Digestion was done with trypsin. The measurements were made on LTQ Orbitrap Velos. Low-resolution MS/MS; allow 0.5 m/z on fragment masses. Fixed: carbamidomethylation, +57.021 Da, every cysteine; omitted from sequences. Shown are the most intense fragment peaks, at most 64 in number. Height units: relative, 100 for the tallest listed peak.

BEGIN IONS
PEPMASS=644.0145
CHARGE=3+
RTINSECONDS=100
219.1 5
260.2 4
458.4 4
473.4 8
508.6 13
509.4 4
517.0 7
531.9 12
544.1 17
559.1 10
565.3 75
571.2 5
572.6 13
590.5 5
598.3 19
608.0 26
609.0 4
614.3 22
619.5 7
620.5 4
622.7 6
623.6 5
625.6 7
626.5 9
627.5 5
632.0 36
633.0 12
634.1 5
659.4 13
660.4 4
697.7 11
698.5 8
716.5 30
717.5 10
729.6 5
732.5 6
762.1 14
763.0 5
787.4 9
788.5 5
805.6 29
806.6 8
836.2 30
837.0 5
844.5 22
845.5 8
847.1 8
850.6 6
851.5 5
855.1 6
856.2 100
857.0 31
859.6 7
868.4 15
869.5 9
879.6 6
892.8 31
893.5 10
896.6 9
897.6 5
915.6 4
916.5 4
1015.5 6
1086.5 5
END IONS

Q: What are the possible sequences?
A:
#1 IVNELEGIFAGAGWNVIK 99%

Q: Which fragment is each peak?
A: 260.2 (y2) | 458.4 (y9(2+)) | 473.4 (y4) | 508.6 (b9(2+)) | 531.9 (y10(2+)) | 544.1 (b10(2+)) | 572.6 (b11(2+)) | 608.0 (b12(2+)) | 659.4 (y5) | 660.4 (y5 M+1) | 716.5 (y6) | 717.5 (y6 M+1) | 787.4 (y7) | 788.5 (y7 M+1) | 836.2 (b16(2+)) | 844.5 (y8) | 845.5 (y8 M+1) | 859.6 (y16(2+)) | 868.4 (b8) | 869.5 (b8 M+1) | 892.8 (b17(2+)) | 915.6 (y9) | 1015.5 (b9) | 1086.5 (b10)

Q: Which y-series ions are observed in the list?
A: y2, y4, y5, y6, y7, y8, y9, y10 and y16.

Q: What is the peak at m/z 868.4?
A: The peak at m/z 868.4 comes from b8, that is, the first 8 residues (IVNELEGI), charge 1+.

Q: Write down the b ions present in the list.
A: b8, b9, b10, b11, b12, b16 and b17.